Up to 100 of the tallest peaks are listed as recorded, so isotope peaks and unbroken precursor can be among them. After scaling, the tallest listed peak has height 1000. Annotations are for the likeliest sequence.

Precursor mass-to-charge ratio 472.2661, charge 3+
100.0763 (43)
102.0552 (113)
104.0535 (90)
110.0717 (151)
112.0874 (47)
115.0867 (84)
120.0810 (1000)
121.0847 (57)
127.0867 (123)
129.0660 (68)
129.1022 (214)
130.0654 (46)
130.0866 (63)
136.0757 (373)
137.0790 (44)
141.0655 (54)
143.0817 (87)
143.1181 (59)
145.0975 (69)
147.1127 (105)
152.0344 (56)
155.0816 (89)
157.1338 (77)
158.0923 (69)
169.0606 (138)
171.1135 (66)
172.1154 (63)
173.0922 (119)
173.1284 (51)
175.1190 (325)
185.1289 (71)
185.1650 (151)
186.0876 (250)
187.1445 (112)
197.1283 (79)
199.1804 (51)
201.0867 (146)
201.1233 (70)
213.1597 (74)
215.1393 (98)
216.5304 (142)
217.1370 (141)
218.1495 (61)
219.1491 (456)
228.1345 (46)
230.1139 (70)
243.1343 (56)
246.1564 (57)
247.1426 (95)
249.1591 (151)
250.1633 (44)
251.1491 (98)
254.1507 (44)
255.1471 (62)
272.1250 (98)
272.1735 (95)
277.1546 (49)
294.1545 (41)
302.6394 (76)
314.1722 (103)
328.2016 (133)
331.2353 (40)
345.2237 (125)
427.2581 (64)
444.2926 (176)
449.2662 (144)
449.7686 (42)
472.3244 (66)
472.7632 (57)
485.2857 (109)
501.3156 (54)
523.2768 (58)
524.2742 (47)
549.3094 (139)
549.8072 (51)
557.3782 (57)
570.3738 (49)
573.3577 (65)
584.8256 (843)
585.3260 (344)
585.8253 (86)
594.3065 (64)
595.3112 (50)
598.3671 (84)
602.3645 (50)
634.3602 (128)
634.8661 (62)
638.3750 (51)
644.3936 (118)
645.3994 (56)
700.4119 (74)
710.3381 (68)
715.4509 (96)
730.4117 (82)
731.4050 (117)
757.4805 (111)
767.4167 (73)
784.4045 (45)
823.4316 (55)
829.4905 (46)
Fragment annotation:
175.1190 y1
272.1735 y2
328.2016 y5(2+)
449.2662 y7(2+)
549.3094 y9(2+)
584.8256 y10(2+)
634.3602 y11(2+)
247.1426 b2
158.0923 y1-NH3
255.1471 y2-NH3
638.3750 y5-NH3
767.4167 y6-NH3
219.1491 a2
272.1250 internal-AAE
314.1722 internal-AEI
102.0552 Imm-E
112.0874 Imm-R-NH3
120.0810 Imm-F
121.0847 Imm-F+i
449.7686 y7(2+)+i
549.8072 y9(2+)+i
585.3260 y10(2+)+i
585.8253 y10(2+)+2i
634.8661 y11(2+)+i
Ranking:
#1 FVAAEIENRIPR	99%
Modifications: none
Molecular formula: C63H103N19O18
Theoretical neutral mass: 1413.7728 Da
Backbone bonds with an ion: 7 of 11
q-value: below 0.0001
Organism: Echinococcus multilocularis
Precursor neutral mass: 1413.776 Da
Order not shown by the fragments: A4-E5, I6-E7, N8-I10

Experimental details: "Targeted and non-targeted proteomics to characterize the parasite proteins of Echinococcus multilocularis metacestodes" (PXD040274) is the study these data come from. Sample source (organism): Echinococcus multilocularis. Conditions of this sample: material: metacestode vesicle tissue; method: nanoLC C18, Q Exactive, data-dependent label-free. The proteins were cleaved with trypsin. Precursor fragmentation: HCD.